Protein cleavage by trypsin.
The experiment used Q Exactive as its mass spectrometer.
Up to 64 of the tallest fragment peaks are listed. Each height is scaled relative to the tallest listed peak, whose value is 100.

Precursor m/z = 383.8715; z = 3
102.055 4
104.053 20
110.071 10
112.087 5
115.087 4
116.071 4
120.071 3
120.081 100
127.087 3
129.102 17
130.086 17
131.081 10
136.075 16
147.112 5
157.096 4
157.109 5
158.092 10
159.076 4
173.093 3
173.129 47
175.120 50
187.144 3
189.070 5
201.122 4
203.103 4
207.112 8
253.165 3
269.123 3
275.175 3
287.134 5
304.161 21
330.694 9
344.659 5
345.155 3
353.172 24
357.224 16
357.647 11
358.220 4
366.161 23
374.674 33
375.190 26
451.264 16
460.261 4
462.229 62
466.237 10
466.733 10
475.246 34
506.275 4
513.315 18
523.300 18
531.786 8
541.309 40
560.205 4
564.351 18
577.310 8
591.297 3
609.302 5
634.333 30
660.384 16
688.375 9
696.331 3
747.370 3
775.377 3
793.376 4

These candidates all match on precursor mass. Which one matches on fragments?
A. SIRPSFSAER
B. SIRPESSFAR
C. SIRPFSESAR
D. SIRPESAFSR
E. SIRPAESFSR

Answer: A

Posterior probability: 0.99
Annotation: 175.120 [y_1]; 304.161 [y_2]; 462.229 [y_4]; 609.302 [y_5]; 696.331 [y_6]; 793.376 [y_7]; 475.246 [y_8^2+]; 531.786 [y_9^2+]; 201.122 [b_2]; 357.224 [b_3]; 541.309 [b_5]; 688.375 [b_6]; 157.109 [y_1-H2O]; 158.092 [y_1-NH3]; 287.134 [y_2-NH3]; 775.377 [y_7-H2O]; 466.237 [y_8-H2O^2+]; 466.733 [y_8-NH3^2+]; 523.300 [b_5-H2O]; 173.129 [a_2]; 513.315 [a_5]; 660.384 [a_6]; 131.081 [int. SA-CO]; 159.076 [int. SA]; 102.055 [immonium E]; 112.087 [immonium R-NH3]; 120.081 [immonium F]